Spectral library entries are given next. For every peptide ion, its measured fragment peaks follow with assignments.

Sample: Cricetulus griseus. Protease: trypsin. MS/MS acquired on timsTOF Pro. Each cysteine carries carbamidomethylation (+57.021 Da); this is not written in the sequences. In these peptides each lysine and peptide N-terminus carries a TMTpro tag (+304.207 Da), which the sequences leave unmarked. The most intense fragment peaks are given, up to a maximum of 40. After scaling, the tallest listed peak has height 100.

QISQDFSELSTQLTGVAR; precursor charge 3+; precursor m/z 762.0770
120.082 ... 100.0 = imm. F
136.076 ... 10.6
143.110 ... 12.1
159.084 ... 9.5
175.119 ... 18.8 = y1
181.066 ... 10.3
189.094 ... 8.0
227.089 ... 10.1
229.153 ... 8.0
251.179 ... 73.2
255.250 ... 78.6
257.254 ... 91.7
259.264 ... 97.0
261.271 ... 82.7
265.283 ... 89.9
281.148 ... 8.6
309.209 ... 9.7
313.168 ... 8.9
315.176 ... 15.9
339.207 ... 8.3
341.148 ... 15.8
371.172 ... 10.3
433.272 ... 33.0 = b1
503.297 ... 16.7 = y5
546.355 ... 46.8 = b2
616.375 ... 24.9 = y6
633.389 ... 12.9 = b3
659.415 ... 13.9
727.407 ... 10.7 = y7-NH3
743.423 ... 10.5 = b4-H2O
744.428 ... 18.5 = y7
746.449 ... 7.9
845.480 ... 27.0 = y8
876.471 ... 63.8 = b5
896.494 ... 12.9
932.514 ... 64.1 = y9
1023.545 ... 8.9 = b6
1045.602 ... 19.2 = y10
1174.656 ... 10.9 = y11
1261.674 ... 8.1 = y12
Confidence: firm

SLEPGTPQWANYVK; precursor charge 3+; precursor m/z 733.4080
115.086 ... 24.1
136.077 ... 17.7 = imm. Y
153.102 ... 9.5
155.083 ... 18.1 = internal PG
158.096 ... 8.4
159.093 ... 95.1 = imm. W
181.098 ... 7.1
198.125 ... 14.5 = internal PQ-CO
226.119 ... 20.8 = internal PQ
230.169 ... 9.6
253.243 ... 64.6
255.252 ... 74.5
257.258 ... 82.1
259.264 ... 83.7
261.272 ... 84.9
265.284 ... 100.0
283.140 ... 6.6
339.114 ... 8.0
369.160 ... 5.7
371.170 ... 7.3
392.245 ... 7.8 = b1
412.198 ... 6.3 = internal PQW
451.319 ... 29.5 = y1
505.328 ... 12.5 = b2
550.385 ... 34.8 = y2
606.377 ... 10.0 = a3
634.370 ... 87.6 = b3
713.450 ... 21.7 = y3
788.447 ... 23.7 = b5
827.494 ... 31.1 = y4
845.469 ... 11.7
861.497 ... 19.2 = a6
871.482 ... 16.8 = b6-H2O
889.492 ... 62.0 = b6
898.531 ... 23.0 = y5
968.536 ... 5.8 = b7-H2O
1084.612 ... 10.7 = y6
1096.594 ... 8.7 = b8-H2O
1114.605 ... 17.3 = b8
1300.678 ... 6.9 = b9
Confidence: firm